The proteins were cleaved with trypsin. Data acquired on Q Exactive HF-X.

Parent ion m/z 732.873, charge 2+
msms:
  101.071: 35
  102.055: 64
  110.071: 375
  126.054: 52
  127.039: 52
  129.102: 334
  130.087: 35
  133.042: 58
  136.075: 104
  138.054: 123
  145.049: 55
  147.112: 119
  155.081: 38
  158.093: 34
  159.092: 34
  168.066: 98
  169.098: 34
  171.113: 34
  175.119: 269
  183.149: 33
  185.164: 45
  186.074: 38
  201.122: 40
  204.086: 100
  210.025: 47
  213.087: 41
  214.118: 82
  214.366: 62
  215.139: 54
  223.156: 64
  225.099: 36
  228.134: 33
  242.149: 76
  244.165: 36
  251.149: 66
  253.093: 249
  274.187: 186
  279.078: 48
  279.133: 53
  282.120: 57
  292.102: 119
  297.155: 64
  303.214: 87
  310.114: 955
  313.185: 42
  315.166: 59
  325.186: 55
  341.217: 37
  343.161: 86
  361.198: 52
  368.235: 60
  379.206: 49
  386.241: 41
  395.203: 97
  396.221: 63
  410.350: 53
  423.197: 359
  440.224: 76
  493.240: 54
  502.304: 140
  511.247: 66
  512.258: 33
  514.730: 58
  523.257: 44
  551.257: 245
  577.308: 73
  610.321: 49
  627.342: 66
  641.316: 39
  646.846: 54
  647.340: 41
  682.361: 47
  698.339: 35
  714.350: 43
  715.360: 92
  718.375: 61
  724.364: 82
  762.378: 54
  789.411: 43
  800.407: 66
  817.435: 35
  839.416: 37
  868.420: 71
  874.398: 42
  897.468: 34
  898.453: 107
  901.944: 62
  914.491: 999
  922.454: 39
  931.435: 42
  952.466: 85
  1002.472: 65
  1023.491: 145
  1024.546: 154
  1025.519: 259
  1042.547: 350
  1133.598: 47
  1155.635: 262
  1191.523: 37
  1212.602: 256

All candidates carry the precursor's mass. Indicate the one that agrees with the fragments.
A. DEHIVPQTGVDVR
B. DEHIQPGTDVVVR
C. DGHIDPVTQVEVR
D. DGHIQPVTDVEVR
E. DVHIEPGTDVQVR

DGHIQPVTDVEVR (D).

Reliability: 0.99
Annotation: 101.071 imm(Q), 102.055 imm(E), 110.071 imm(H), 158.093 y1-NH3, 175.119 y1, 201.122 int VT, 223.156 int HI-CO, 242.149 int IQ, 251.149 int HI, 274.187 y2, 282.120 a3, 292.102 b3-H2O, 310.114 b3, 325.186 int QPV, 379.206 int HIQ, 395.203 a4, 423.197 b4, 502.304 y4, 523.257 b10-NH3 2+, 551.257 b5, 641.316 int PVTDVE, 646.846 y11 2+, 718.375 y6, 724.364 parent-NH3 2+, 800.407 y7-NH3, 817.435 y7, 897.468 y8-NH3, 914.491 y8, 1024.546 y9-H2O, 1025.519 y9-NH3, 1042.547 y9, 1155.635 y10